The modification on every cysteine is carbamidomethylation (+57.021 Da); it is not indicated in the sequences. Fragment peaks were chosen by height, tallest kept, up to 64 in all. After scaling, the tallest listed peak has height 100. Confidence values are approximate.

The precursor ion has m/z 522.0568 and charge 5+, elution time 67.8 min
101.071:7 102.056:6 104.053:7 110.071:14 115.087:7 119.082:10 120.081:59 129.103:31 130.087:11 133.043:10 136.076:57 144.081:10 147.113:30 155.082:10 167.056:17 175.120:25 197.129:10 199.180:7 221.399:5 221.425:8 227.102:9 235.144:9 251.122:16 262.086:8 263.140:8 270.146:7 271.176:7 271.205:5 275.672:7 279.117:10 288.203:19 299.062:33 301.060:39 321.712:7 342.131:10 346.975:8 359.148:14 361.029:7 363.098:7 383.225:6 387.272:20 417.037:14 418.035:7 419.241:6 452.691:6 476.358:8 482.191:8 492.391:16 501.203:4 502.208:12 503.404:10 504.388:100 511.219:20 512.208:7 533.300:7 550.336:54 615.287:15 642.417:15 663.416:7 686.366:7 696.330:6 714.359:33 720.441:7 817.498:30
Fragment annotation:
175.120	y1
288.203	y2
387.272	y3
550.336	y4
275.672	y4++
663.416	y5
720.441	y6
817.498	y7
502.208	b4
615.287	b5
714.359	b6
271.176	y2-NH3
686.366	a6
342.131	int PED
363.098	int CSD
102.056	immonium E
110.071	immonium H
133.043	immonium C(cam)
136.076	immonium Y
Sequence: YNSHLVPEDGTLTCSDPGIYVLR, 90%
Elemental formula: C114H176N30O38S
Monoisotopic mass: 2605.2483 Da
Precursor mass error: -0.2 ppm
Matched intensity: 35%
Cleavages seen: 10 of 22
Source protein: SEC14-like protein 2 (SEC14L2, O76054)
Residues: 342-364
Organism: Homo sapiens

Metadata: This sample is of Homo sapiens origin. Experimental condition: material: liver tissue; method: LC-MS/MS, Q Exactive HF. The digest was prepared with trypsin. Method used for fragmentation: HCD.